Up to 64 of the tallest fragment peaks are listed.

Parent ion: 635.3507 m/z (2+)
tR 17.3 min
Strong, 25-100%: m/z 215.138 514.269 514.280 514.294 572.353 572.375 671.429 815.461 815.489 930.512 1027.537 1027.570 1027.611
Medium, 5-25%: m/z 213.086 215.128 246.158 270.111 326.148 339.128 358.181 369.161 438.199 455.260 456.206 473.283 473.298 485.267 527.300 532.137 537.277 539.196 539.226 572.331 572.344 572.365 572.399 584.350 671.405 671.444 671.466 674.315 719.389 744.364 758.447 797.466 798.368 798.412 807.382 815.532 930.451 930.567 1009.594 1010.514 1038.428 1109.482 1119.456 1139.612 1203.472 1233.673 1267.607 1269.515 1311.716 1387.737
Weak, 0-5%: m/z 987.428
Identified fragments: y2 +AR 246.158; y4 +IN 473.283; y5 +V 572.353; y6 +V 671.429; y7 +S 758.447; y8 +G 815.461; y9 +D 930.512; y10 +P 1027.537; y10(2+) 514.280; y8-H2O 797.466; y10-NH3 1010.514; a2 215.138; internal PDG 270.111; internal PDGSV 456.206
Best match: ELPDGSVVINAR [99%]
PTMs: none
Chemical formula: C54H92N16O19
Monoisotopic mass: 1268.6725 Da
Bond coverage: 8 of 11
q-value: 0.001
Source protein: Sialidase-1 (NEU1, Q99519)
Location: 269-280
Residues the ladder does not order: E1-L2, I9-N10, A11-R12

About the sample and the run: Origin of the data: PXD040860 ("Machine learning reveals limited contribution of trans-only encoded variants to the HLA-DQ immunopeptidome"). Derived from Homo sapiens. Recorded for this sample: run type: fraction series; strain: IHW09075; material: HLA-homozygous B lymphoblastoid cells; medium: RPMI with 15% fetal bovine serum and sodium pyruvate; extract: HLA-DQ-bound peptides (SPVL3 antibody affinity eluate); fraction: RP-HPLC fraction 19. No protease digestion was performed before the peptides were measured. The mass spectrometer used for acquisition was TripleTOF 5600.